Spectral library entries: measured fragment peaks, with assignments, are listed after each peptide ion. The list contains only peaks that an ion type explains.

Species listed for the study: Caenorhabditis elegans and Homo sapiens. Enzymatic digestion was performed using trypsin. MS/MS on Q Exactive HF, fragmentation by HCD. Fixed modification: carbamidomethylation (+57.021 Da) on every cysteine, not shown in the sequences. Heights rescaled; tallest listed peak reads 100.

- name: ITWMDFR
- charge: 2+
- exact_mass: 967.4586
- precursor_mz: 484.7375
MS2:
74.061(2%) imm T|86.097(100%) imm L/I|112.088(3%) imm R-NH3|120.081(18%) imm F|
158.093(6%) y1-NH3|159.092(19%) imm W|175.119(22%) y1|187.144(22%) a2|
197.128(3%) b2-H2O|215.139(9%) b2|260.140(6%) internal TW-CO|288.136(4%) internal TW|
305.163(4%) y2-NH3|322.187(50%) y2|369.158(6%) y5-NH3^2|437.214(4%) y3|
568.255(10%) y4|754.337(15%) y5|855.383(11%) y6
Posterior probability: 99%

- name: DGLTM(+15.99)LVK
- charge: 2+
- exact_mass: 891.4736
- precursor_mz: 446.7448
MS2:
72.082(16%) imm V|74.061(5%) imm T|84.081(19%) imm K-NH3|86.097(100%) imm L/I|
88.040(12%) a1|104.053(14%) imm M|129.103(22%) y1-H2O|130.087(19%) y1-NH3|
145.061(6%) a2|147.113(37%) y1|173.056(5%) b2|246.181(6%) y2|
362.174(5%) internal LTM(+15.99)|543.352(11%) y5-CH4SO|607.351(12%) y5
Posterior probability: 95%

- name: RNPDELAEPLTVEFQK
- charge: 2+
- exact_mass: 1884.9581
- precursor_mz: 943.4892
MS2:
130.086(17%) y1-NH3|147.113(30%) y1|173.128(9%) internal TV-CO|201.123(17%) internal TV|
229.119(10%) internal VE|257.161(20%) y2-H2O|258.144(35%) y2-NH3|271.151(10%) b2|
275.171(21%) y2|276.133(15%) internal FQ|294.181(33%) internal PLT-H2O|312.192(12%) internal PLT|
330.169(7%) internal TVE|422.241(36%) y3|463.224(7%) b8^2|483.230(29%) b4|
511.751(9%) b9^2|533.272(9%) y4-H2O|540.301(10%) internal PLTVE|551.282(22%) y4|
609.810(14%) b11-H2O^2|612.268(13%) b5|618.814(13%) b11^2|650.355(12%) y5|
659.345(8%) b12-H2O^2|725.368(12%) b6|751.396(10%) y6|796.392(17%) b7|
897.445(10%) a8|908.413(9%) b8-NH3|925.437(100%) b8|934.478(8%) precursor-H2O^2|
934.975(18%) precursor-NH3^2|961.540(19%) y8|1135.576(21%) b10|1218.619(12%) b11-H2O|
1236.636(16%) b11|1335.696(13%) b12|1436.731(12%) a13|1464.738(36%) b13|
1583.815(13%) a14|1611.818(14%) b14
Posterior probability: 99%

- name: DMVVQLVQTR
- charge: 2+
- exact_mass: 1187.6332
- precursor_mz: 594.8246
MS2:
84.045(10%) imm Q-NH3|86.097(100%) imm L/I|101.071(11%) imm Q|175.119(20%) y1|
219.080(44%) a2|247.075(74%) b2|327.202(6%) internal VVQ|341.218(5%) internal VQL|
346.143(20%) b3|363.716(5%) y6-H2O^2|404.230(8%) y3|503.294(19%) y4|
616.379(22%) y5|727.413(5%) y6-NH3|744.439(36%) y6|843.507(34%) y7
Posterior probability: 99%